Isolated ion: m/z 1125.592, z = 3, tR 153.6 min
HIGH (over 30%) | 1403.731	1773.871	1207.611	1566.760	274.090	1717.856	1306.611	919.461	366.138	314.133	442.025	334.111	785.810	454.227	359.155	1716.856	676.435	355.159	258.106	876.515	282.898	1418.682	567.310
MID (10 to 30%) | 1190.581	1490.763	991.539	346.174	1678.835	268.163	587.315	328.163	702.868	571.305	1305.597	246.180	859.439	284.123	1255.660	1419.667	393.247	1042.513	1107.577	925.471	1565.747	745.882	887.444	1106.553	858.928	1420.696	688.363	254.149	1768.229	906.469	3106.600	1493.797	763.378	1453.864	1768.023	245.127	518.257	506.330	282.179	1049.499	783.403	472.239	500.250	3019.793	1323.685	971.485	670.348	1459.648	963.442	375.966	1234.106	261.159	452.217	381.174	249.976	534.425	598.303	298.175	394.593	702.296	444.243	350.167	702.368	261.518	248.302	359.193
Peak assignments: 246.180 [y2]; 393.247 [y3]; 506.330 [y4]; 676.435 [y6]; 876.515 [y8]; 991.539 [y9]; 1207.611 [y11]; 1403.731 [y13]; 702.368 [y13^2+]; 1490.763 [y14]; 745.882 [y14^2+]; 1716.856 [y16]; 858.928 [y16^2+]; 1773.871 [y17]; 887.444 [y17^2+]; 268.163 [b3]; 587.315 [b6]; 688.363 [b7]; 1042.513 [b10]; 1190.581 [y11-NH3]; 670.348 [b7-H2O]; 1323.685 [b13-H2O]; 258.106 [internal AEG]; 284.123 [internal GPE]; 298.175 [internal PVT]; 314.133 [internal PES]; 328.163 [internal PFT-H2O]; 346.174 [internal PFT]; 355.159 [internal PQE]; 454.227 [internal PQEV]; 518.257 [internal PFTAT]; 567.310 [internal PQEVL]; 1717.856 [y16 iso1]
Candidates:
  GLPFTATPQEVLSFLGPESPVTDDAEGLLFVK: 0.90
Modified residues: none | Molecular formula: C156H240N34O49 | Bonds covered: 15 of 31 | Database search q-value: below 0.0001 | Species: Sparus aurata | Neutral mass: 3373.754 Da | Residues whose order the peaks leave open: G1-P3, F4-A6, P8-E10, V11-L15, P17-E18, P20-V21, T22-D23, A25-E26, G27-L28, V31-K32

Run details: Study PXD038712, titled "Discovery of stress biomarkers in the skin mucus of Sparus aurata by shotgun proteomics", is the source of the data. Taxonomy: Sparus aurata. Sample details: material: skin mucus; treatment: hypoxia. Proteolysis: trypsin. Instrument = Q Exactive.